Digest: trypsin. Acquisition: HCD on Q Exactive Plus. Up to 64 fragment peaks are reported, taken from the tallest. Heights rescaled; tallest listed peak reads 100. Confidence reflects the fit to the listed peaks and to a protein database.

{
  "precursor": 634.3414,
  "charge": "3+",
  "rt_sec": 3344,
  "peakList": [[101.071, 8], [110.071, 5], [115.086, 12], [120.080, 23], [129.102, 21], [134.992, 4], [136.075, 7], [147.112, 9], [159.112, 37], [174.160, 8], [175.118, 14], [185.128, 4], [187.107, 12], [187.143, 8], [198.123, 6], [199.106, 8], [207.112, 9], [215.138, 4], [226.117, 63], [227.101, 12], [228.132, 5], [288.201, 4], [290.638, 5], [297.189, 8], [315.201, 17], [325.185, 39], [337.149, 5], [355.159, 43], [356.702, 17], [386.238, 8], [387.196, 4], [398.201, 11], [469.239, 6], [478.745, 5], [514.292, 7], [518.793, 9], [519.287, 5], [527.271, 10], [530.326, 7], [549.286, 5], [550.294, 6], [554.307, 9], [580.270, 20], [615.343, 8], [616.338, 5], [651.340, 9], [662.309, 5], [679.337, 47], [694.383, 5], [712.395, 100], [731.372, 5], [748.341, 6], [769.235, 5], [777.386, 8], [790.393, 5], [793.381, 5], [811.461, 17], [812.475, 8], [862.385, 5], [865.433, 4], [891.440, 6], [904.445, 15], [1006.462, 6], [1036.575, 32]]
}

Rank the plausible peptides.
SVPEQPQVPQVPTQAPAK (99%)

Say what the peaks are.
imm Q (101.07); y1-H2O (129.10); y1 (147.11); a2 (159.11); b2 (187.11); y3-H2O (297.19); y3 (315.20); internal-PQV (325.19); internal-PEQ-H2O (337.15); internal-PEQ (355.16); y7^2 (356.70); y4 (386.24); internal-PTQA (398.20); y5 (514.29); y10^2 (518.79); internal-PQVPQ (550.29); internal-PEQPQ (580.27); y6 (615.34); internal-PQVPTQ (651.34); internal-PEQPQV (679.34); y7-H2O (694.38); y7 (712.40); y8 (811.46); b8 (865.43); y10 (1036.58)

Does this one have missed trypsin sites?
Missed sites: 0.

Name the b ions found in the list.
b2 and b8.

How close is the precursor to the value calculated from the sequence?
Theoretical m/z 634.3424; mass error -1.6 ppm.